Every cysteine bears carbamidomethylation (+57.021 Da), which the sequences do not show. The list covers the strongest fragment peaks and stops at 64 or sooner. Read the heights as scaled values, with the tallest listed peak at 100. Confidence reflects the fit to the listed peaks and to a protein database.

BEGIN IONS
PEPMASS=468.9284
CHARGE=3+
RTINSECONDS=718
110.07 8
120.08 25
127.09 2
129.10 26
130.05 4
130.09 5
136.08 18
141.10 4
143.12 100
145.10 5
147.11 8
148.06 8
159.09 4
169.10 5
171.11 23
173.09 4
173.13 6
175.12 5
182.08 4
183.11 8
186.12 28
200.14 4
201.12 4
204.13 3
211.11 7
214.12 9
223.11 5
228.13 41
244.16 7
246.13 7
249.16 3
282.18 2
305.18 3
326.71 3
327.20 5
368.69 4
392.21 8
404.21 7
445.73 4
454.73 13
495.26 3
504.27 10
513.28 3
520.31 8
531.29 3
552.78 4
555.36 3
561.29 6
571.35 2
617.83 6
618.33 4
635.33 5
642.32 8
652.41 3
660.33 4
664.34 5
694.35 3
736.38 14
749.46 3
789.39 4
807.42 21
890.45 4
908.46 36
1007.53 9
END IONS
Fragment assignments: 129.10 = y1-H2O | 130.09 = y1-NH3 | 143.12 = a2 | 145.10 = TA-CO internal | 147.11 = y1 | 171.11 = b2 | 173.09 = TA internal | 173.13 = VT-CO internal | 183.11 = VT-H2O internal | 186.12 = y2-H2O | 200.14 = LN-CO internal | 201.12 = VT internal | 204.13 = y2 | 214.12 = NV internal | 228.13 = LN internal | 305.18 = y3 | 327.20 = LNV internal | 368.69 = y7++ | 392.21 = y4 | 404.21 = y8++ | 445.73 = y9-H2O++ | 454.73 = y9++ | 495.26 = y10-H2O++ | 504.27 = y10++ | 520.31 = y5 | 552.78 = y11-NH3++ | 561.29 = y11++ | 617.83 = y12++ | 736.38 = y7 | 807.42 = y8 | 890.45 = y9-H2O | 908.46 = y9 | 1007.53 = y10
Proposed sequence: GILNVTATDKSTGK
Confidence: high
Modifications: none
Chemical formula: C59H105N17O22
Calculated mass: 1403.7620 Da
Precursor mass error: +1.0 ppm
Explained intensity: 72%
Bond coverage: 11 of 13

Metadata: The biological source of the sample is Homo sapiens. Development of a multiplex selected reaction monitoring assay for 15 human tissue kallikreins using synthetic heavy-labeled peptides. Performance was tested on several mass spectrometers and on seminal plasma, sweat and cervico-vaginal fluid. MS2 fragmentation method: HCD.